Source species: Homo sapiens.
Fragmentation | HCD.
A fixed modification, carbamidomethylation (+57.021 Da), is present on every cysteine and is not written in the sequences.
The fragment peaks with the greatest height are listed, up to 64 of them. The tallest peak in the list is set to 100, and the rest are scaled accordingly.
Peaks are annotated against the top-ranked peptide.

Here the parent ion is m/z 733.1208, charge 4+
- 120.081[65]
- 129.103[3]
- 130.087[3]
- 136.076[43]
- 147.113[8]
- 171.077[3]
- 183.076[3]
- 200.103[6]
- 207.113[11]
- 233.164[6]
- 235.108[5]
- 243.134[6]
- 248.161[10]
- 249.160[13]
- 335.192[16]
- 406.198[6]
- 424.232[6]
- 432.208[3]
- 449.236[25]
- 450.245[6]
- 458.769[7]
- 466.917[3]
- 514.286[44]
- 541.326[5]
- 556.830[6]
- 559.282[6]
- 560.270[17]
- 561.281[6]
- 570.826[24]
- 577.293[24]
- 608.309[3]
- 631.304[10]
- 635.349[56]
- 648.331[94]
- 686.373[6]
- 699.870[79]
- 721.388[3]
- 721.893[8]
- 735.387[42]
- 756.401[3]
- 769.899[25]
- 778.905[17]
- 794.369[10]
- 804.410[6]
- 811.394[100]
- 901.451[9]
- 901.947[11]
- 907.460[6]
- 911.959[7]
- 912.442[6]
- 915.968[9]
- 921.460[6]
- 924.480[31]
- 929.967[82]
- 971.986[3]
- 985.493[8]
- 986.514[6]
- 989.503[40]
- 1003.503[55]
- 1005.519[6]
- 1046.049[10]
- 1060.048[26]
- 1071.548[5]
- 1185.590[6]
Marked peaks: y1+ +K at 147.113, y2+ +T at 248.161, y3+ +S at 335.192, y4+ +N at 449.236, y5+ +Q at 577.293, y6+ +A at 648.331, y7+ +Y at 811.394, y7++ at 406.198, y8+ +L at 924.480, y9+ +F at 1071.548, y11+ +GG at 1185.590, b4+ at 541.326, b9++ at 514.286, b10++ +L at 570.826, b11++ +E at 635.349, b12++ +E at 699.870, b12+++ at 466.917, b13++ +A at 735.387, b14++ +S at 778.905, b17++ +STG at 901.451, b18++ +G at 929.967, b19++ +F at 1003.503, b20++ +L at 1060.048, y1-H2O+ at 129.103, y1-NH3+ at 130.087, y4-NH3+ at 432.208, y5-H2O+ at 559.282, y5-NH3+ at 560.270, y6-NH3+ at 631.304, y7-NH3+ at 794.369, y8-NH3+ at 907.460, b14-H2O++ at 769.899, b18-NH3++ at 921.460, internal AQ at 200.103, internal YA-CO at 207.113, internal YA at 235.108, internal LE at 243.134, Imm-F at 120.081, Imm-Y at 136.076, b17++ iso1 at 901.947
Best hit: RRVESISAQLEEASSTGGFLYAQNSTK
How sure: 99%
Elemental formula: C124H201N37O45 | Monoisotopic mass: 2928.4577 Da | Bond coverage: 18 of 26 | From protein: Kv channel-interacting protein 4 (KCNIP4, Q6PIL6) | Protein positions: 4-30 | Neutral mass: 2928.454 Da